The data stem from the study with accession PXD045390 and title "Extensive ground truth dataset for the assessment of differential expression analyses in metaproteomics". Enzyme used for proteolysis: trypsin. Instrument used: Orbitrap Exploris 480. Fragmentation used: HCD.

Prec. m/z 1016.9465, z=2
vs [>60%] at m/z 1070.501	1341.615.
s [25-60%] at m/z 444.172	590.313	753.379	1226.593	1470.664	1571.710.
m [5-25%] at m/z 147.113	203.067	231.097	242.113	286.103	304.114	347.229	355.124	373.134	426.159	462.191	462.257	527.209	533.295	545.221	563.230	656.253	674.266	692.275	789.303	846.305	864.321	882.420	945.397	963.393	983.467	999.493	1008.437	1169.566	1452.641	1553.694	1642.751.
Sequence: SDTSATEN(+0.98)GVSTEYGADSIK
How sure: very strong, 99%
Next best: none
Modifications: deamidation on N8
Chemical formula: C82H129N21O39
Precursor mass error: +1.4 ppm
Cleavages seen: 17 of 19
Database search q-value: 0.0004
Precursor neutral mass: 2031.878 Da
Order taken from the database: S1-D2, S18-I19
Interpreted peaks:
147.113  y1
203.067  b2
231.097  int. TE
286.103  b3-18
304.114  b3
347.229  y3
373.134  b4-18
444.172  b5-18
462.257  y4
533.295  y5
545.221  b6-18
563.230  b6
590.313  y6
674.266  b7-18
692.275  b7
753.379  y7
846.305  b9-18
864.321  b9
882.420  y8
963.393  b10
983.467  y9
1008.437  precursor-17^2
1070.501  y10
1169.566  y11
1226.593  y12
1341.615  y13
1452.641  y14-18
1470.664  y14
1553.694  y15-18
1571.710  y15
1642.751  y16